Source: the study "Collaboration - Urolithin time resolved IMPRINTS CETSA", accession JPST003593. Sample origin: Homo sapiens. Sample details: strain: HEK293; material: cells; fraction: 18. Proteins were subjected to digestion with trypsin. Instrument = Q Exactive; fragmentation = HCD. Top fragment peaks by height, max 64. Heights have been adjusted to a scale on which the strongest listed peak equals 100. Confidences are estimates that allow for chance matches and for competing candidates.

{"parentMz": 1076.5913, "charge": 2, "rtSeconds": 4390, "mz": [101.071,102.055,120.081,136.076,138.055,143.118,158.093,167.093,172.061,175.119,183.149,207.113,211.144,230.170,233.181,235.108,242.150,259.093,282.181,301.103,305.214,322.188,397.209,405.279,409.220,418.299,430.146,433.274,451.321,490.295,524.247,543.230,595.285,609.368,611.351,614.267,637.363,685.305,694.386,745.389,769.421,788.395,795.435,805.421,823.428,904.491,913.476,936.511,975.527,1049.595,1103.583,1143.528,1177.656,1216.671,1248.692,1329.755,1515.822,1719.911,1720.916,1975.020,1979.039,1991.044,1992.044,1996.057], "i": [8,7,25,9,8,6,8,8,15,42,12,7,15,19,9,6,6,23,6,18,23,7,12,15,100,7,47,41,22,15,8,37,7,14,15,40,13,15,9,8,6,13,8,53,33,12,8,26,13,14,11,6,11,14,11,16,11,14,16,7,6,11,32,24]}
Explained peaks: 175.12 (y1 +R); 322.19 (y2 +F); 409.22 (y3 +S); 524.25 (y4 +D); 595.29 (y5 +A); 805.42 (y7 +PL); 904.49 (y8 +V); 975.53 (y9 +A); 1103.58 (y10 +Q); 1216.67 (y11 +L); 1329.76 (y12 +L); 1515.82 (y14 +GE); 1719.91 (y16 +GF); 433.27 (b1 +(tmtpro)-Q); 490.30 (b2 +G); 637.36 (b3 +F); 694.39 (b4 +G); 823.43 (b5 +E); 936.51 (b6 +L); 1049.60 (b7 +L); 1177.66 (b8 +Q); 1248.69 (b9 +A); 158.09 (y1-NH3); 788.40 (y7-NH3); 405.28 (a1); 609.37 (a3); 795.44 (a5); 183.15 (internal PL-CO); 207.11 (internal SF-CO); 211.14 (internal PL); 235.11 (internal SF); 242.15 (internal LQ); 282.18 (internal PLA); 397.21 (internal PLAD); 101.07 (Q immonium); 102.06 (E immonium); 120.08 (F immonium); 305.21 (cleaved tag); 1720.92 (y16 13C)
Best candidate: (tmtpro)-QGFGELLQAVPLADSFR
P(correct): 99%
Modified residues: a TMTpro tag on the N-terminus
Precursor error: +1.5 ppm
Explained intensity: 63%
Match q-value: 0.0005
Protein match: DNA repair nuclease/redox regulator APEX1 (APEX1, P27695)
Residues: 238-254
Precursor neutral mass: 2151.168 Da